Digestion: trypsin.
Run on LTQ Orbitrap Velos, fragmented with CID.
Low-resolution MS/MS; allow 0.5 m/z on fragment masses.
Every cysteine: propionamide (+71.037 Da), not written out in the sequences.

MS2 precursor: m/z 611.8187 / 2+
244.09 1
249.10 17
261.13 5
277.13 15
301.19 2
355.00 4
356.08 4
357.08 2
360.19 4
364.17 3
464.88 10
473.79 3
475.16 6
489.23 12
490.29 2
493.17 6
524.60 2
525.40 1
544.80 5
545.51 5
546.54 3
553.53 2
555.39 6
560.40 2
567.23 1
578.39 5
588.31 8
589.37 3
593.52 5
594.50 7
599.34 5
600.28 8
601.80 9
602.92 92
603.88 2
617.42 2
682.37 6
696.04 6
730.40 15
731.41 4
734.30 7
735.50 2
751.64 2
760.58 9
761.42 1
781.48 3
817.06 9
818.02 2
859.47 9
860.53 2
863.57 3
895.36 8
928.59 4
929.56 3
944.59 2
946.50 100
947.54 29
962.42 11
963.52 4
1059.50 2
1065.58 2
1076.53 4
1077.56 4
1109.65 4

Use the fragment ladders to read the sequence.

The precursor m/z of 611.8187 at charge 2+ translates to a neutral mass of 1221.623 Da.

y ions, from the C-terminus, starting at water plus a proton (19.018):
y2 261.13: +242.11 = maybe E + L/I, or K/Q + N; order not shown
y3 360.19: +99.06 = V
y4 489.23: +129.04 = E
y6 730.40: +241.17 = maybe K/Q + L/I; order not shown
y7 859.47: +129.07 = E
y8 946.50: +87.03 = S
y9 1109.65: +163.15 = Y
Final y -> MH+: 112.98 = L/I

b ladder (N-terminus first), start = proton (1.007):
b2 277.13: +276.12 = maybe E + F, or E + M(+15.99), or L/I + Y; order not shown
b3 364.17: +87.04 = S
b4 493.17: +129.00 = E
b6 734.30: +241.13 = maybe K/Q + L/I; order not shown
b8 962.42: +228.12 = maybe D + L/I, or E + V, or M + P, or N + N; order not shown
b9 1076.53: +114.11 = N
(MH+ - H2O) less the final b ion: 128.09 = K/Q

Putting the steps together: LYSE[241.13]EVN(K/Q). This is not a full sequence. Read L as L or I.

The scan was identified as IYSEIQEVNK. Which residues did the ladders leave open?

IQ weighs 241.143, for the gap of 241.13.
The peptide's calculated mass is 1221.624 Da.

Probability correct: 0.99
Assignments:
y8 946.50
precursor-H2O++ 602.92
y8 isotope 947.54
a2 249.10
b2 277.13
y6 730.40
y4 489.23
b8 962.42
y8-H2O++ 464.88
y7 859.47
y5-NH3 600.28
b5-H2O 588.31
b6 734.30
b4 493.17
y9++ 555.39
b4-H2O 475.16
y5-H2O 599.34
y2 261.13
y3 360.19
y9 1109.65
y6 isotope 731.41
b9 1076.53
b8 isotope 963.52
y8++ 473.79
b5-H2O isotope 589.37
b3 364.17
b6 isotope 735.50
y7 isotope 860.53
y4 isotope 490.29
b9-NH3 1059.50